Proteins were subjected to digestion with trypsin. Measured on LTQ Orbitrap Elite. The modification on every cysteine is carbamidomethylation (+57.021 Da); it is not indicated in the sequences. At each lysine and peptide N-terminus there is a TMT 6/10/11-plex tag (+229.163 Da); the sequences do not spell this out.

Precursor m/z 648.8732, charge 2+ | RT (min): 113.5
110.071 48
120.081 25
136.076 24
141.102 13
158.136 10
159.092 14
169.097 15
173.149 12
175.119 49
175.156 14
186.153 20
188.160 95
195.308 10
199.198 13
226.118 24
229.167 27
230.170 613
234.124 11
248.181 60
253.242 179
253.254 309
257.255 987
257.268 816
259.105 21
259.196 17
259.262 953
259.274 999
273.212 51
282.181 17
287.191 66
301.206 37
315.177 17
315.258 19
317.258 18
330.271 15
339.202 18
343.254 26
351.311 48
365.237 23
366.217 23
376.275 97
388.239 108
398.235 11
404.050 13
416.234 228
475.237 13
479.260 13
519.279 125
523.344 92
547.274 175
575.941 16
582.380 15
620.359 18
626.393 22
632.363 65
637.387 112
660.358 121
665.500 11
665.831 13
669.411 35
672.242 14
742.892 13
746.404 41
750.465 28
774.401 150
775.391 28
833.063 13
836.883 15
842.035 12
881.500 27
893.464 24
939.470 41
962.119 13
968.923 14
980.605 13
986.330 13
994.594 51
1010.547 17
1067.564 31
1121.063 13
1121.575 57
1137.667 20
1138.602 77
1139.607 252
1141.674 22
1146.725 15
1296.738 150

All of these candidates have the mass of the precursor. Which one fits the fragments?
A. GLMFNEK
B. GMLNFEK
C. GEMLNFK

Choice C (GEMLNFK). The counts of b and y ions that match are 3 for A, 3 for B and 10 for C.

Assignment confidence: 0.99
Assigned peaks: cleaved tag (230.170), b2 (416.234), b3 (547.274), prec (1296.738), b5 (774.401), a3 (519.279), b4 (660.358), y3 (637.387), a2 (388.239), y1 (376.275), y2 (523.344), b1 (287.191), a4 (632.363), a5 (746.404), y4 (750.465), immonium F (120.081), y3-NH3 (620.359), a1 (259.196), y6 (1010.547)